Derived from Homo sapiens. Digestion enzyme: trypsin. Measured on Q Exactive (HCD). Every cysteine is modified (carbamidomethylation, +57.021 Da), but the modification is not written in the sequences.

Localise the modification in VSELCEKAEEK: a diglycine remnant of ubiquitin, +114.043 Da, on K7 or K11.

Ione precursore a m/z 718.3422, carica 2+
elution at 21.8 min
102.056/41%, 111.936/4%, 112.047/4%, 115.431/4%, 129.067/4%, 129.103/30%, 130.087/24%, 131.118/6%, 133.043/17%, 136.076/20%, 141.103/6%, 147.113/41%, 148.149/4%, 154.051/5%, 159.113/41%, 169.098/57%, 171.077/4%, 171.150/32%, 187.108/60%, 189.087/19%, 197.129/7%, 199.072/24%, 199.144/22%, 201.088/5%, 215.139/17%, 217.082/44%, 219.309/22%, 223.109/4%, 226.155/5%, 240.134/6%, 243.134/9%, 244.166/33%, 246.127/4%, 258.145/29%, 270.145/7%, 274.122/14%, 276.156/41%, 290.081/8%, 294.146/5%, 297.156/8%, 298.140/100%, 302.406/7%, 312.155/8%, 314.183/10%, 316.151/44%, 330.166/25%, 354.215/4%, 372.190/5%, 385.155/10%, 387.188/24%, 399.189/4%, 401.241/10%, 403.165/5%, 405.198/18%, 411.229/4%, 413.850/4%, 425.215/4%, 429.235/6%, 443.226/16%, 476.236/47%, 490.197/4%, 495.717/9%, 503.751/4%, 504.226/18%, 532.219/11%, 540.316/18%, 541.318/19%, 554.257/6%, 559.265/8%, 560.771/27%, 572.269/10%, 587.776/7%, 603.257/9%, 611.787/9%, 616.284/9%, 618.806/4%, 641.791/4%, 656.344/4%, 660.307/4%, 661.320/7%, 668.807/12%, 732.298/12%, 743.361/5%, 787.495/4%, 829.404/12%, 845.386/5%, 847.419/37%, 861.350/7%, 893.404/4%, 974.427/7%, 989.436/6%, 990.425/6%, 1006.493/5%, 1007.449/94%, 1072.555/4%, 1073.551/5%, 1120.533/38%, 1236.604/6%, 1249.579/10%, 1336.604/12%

K7 fits y1 at 147.113, y2 at 276.156 and y4 at 476.236; the alternative, K11, fails to. K7 carries the modification: VSELCEK[+114.0429]AEEK.

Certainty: 0.99
Peak annotations: 147.113 -> y1 +K; 276.156 -> y2 +E; 405.198 -> y3 +E; 476.236 -> y4 +A; 847.419 -> y6 +EK[+114.0429]; 1007.449 -> y7 +C; 504.226 -> y7++; 1120.533 -> y8 +L; 560.771 -> y8++; 1249.579 -> y9 +E; 1336.604 -> y10 +S; 668.807 -> y10++; 187.108 -> b2 +VS; 316.151 -> b3 +E; 429.235 -> b4 +L; 129.103 -> y1-H2O; 130.087 -> y1-NH3; 258.145 -> y2-H2O; 387.188 -> y3-H2O; 829.404 -> y6-H2O; 989.436 -> y7-H2O; 990.425 -> y7-NH3; 495.717 -> y7-NH3++; 616.284 -> y9-H2O++; 169.098 -> b2-H2O; 298.140 -> b3-H2O; 411.229 -> b4-H2O; 159.113 -> a2; 401.241 -> a4; 189.087 -> internal SE-CO; 199.072 -> internal SE-H2O; 201.088 -> internal AE; 215.139 -> internal EL-CO; 217.082 -> internal SE; 243.134 -> internal EL; 246.127 -> internal LC-CO; 274.122 -> internal LC; 290.081 -> internal CE; 312.155 -> internal SEL-H2O; 314.183 -> internal K[+114.0429]A; 330.166 -> internal SEL; 372.190 -> internal EK[+114.0429]; 385.155 -> internal ELC-H2O; 403.165 -> internal ELC; 425.215 -> internal EK[+114.0429]A-H2O; 443.226 -> internal EK[+114.0429]A; 490.197 -> internal SELC; 532.219 -> internal CEK[+114.0429]; 572.269 -> internal EK[+114.0429]AE; 603.257 -> internal CEK[+114.0429]A; 102.056 -> imm E; 133.043 -> imm C(cam)